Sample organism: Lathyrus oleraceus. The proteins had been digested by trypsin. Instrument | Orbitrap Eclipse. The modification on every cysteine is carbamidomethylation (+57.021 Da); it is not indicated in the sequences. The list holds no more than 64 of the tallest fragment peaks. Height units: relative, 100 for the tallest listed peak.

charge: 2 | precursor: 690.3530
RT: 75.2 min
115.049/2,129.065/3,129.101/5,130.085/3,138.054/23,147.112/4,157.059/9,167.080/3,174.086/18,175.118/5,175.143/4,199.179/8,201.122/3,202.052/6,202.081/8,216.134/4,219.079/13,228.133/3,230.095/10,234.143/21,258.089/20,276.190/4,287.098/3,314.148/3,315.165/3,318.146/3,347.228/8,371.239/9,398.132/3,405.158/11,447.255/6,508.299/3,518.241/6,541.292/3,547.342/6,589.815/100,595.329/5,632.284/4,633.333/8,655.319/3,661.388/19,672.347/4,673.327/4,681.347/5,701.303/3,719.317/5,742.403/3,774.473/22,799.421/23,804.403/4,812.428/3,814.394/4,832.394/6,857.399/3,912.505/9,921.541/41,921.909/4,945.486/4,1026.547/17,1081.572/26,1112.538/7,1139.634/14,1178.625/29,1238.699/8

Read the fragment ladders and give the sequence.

The precursor m/z of 690.3530 at charge 2+ translates to a neutral mass of 1378.691 Da.

In the y series, reading runs from the C-terminus and begins at water plus a proton (19.018):
y1 147.112: +128.094 = K
y2 234.143: +87.031 = S
y3 347.228: +113.085 = L/I
y5 547.342: +200.114 = possibly L/I + S, or T + V (order not shown)
y6 661.388: +114.046 = N
y7 774.473: +113.085 = L/I
y8 921.541: +147.068 = F
y9 1081.572: +160.031 = C(+57.02)
y10 1178.625: +97.053 = P
Subtract the last y ion from the whole peptide (MH+): 201.07 = possibly N + S (order not shown)

b-ion ladder, read starting at the N-terminus, from a single proton (1.007):
b2 202.081: +201.074 = possibly N + S (order not shown)
b 719.317: +517.236 = an unresolved gap

Reading, N- to C-terminus: <gap 201.074>PCFLN<gap 200.114>LSK (unresolved stretches are given as masses). I and L are not distinguished.

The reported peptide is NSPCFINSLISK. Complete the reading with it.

201.074: NS, 201.075 by calculation
200.114: SL, 200.116 by calculation
Whole peptide: calculated 1378.691 Da, measured 1378.691.

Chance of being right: 0.99
Marked peaks: 147.112 y1+, 234.143 y2+, 347.228 y3+, 547.342 y5+, 661.388 y6+, 774.473 y7+, 921.541 y8+, 1081.572 y9+, 541.292 y9++, 1178.625 y10+, 589.815 y10++, 633.333 y11++, 202.081 b2+, 719.317 b6+, 129.101 y1-H2O+, 130.085 y1-NH3+, 216.134 y2-H2O+, 701.303 b6-H2O+, 174.086 a2+, 681.347 precursor-H2O++, 201.122 SL internal, 228.133 IN internal, 230.095 PC-CO internal, 258.089 PC internal, 315.165 INS internal, 405.158 PCF internal, 518.241 PCFI internal, 632.284 PCFIN internal
Apparently also in the isolation window: AM(ox)VEGNDVVLNLGFSHPVR, 3+, precursor 690.69. Ions: 175.118 y1+, 219.079 b2+, 318.146 b3+, 371.239 y3+, 508.299 y4+, 595.329 y5+, 742.403 y6+, 799.421 y7+, 912.505 y8+, 1026.547 y9+, 1139.634 y10+, 1238.699 y11+